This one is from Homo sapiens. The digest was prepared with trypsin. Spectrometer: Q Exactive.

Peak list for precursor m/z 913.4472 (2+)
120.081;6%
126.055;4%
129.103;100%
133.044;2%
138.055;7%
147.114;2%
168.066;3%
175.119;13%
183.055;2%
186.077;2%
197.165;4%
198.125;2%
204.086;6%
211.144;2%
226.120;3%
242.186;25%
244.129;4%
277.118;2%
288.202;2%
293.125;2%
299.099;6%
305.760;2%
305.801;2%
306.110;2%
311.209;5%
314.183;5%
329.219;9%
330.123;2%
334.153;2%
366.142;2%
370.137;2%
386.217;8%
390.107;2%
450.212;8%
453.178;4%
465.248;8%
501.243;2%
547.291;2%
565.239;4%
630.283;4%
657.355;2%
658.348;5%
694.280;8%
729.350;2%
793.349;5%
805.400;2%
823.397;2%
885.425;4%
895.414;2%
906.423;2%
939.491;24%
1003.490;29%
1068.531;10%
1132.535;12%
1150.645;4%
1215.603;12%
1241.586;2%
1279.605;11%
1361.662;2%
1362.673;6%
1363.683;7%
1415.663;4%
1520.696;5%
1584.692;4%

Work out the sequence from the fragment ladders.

Precursor (2+) at m/z 913.4472: neutral mass 1824.880 Da.

y ladder (C-terminus first), start = water + proton (19.018):
y1 175.119: +156.101 = R
y3 450.212: +275.093 = perhaps M(+15.99) + Q (order unknown)
y4 565.239: +115.027 = D
y5 694.280: +129.041 = E
y6 793.349: +99.069 = V
y7 906.423: +113.074 = L/I
y8 1003.490: +97.067 = P
y9 1132.535: +129.045 = E
y10 1279.605: +147.070 = F
y? 1584.692: +305.087 = a gap (residues unknown)
End of the y ladder to MH+: 241.20 = perhaps K + L/I (order unknown)

Here is the b series, read from the N-terminus and starting from a proton (1.007):
b2 242.186: +241.179 = perhaps K + L/I (order unknown)
b3 329.219: +87.033 = S
b? 547.291: +218.072 = perhaps A + M(+15.99), or M + S (order unknown)
b? 823.397: +276.106 = perhaps E + F (order unknown)

From these steps alone: [241.179 Da]S[218.072 Da]FEPLVED[275.093 Da]R. L = Leu or Ile.

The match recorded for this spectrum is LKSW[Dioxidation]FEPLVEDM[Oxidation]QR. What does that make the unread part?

LK weighs 241.179, for the gap of 241.179.
W[Dioxidation] weighs 218.069, for the gap of 218.072.
M[Oxidation]Q weighs 275.094, for the gap of 275.093.
Whole peptide: calculated 1824.872 Da, measured 1824.880.

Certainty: very likely
Explained peaks: y1 175.12, y3 450.21, y4 565.24, y5 694.28, y6 793.35, y7 906.42, y8 1003.49, y9 1132.54, y10 1279.61, y12 1584.69, b2 242.19, b3 329.22, b4 547.29, b6 823.40, y3-CH4SO 386.22, y4-CH4SO 501.24, y5-CH4SO 630.28, y6-CH4SO 729.35, y8-CH4SO 939.49, y9-CH4SO 1068.53, y10-CH4SO 1215.60, y12-CH4SO 1520.70, b3-H2O 311.21, b6-H2O 805.40, int SW[Dioxidation]F 453.18, imm. F 120.08